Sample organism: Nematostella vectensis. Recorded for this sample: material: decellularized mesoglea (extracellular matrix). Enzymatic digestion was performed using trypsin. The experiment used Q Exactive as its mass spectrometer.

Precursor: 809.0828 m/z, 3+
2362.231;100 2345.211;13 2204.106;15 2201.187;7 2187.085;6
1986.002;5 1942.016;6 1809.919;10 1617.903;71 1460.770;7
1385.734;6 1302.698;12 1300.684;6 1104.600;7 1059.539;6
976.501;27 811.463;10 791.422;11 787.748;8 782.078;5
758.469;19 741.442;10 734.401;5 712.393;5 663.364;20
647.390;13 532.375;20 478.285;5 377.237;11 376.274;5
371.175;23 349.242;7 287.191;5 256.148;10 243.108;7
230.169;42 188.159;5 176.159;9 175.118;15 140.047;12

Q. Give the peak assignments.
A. {"175.118": "y1 +R", "532.375": "y2 +K(tmt)", "758.469": "y4 +PE", "1104.600": "y7 +SC(cam)V", "1302.698": "y9 +PT", "377.237": "b1 +(tmt)-F", "478.285": "b2 +T", "663.364": "b4 +GQ", "734.401": "b5 +A", "791.422": "b6 +G", "976.501": "b8 +NA", "741.442": "y4-NH3", "1385.734": "y10-CH4SO", "1059.539": "b9-CH4SO", "349.242": "a1", "787.748": "precursor-CH4SO^3", "243.108": "internal-AGN", "230.169": "tag ion"}

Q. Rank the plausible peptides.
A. (tmt)-FTGQAGNAM(ox)PTSC(cam)VPEK(tmt)R
Reliability: confident

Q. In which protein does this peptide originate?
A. UMOD/GP2/OIT3-like D8C domain-containing protein (NEMVEDRAFT_v1g239786, A7RPI5), residues 83 to 100.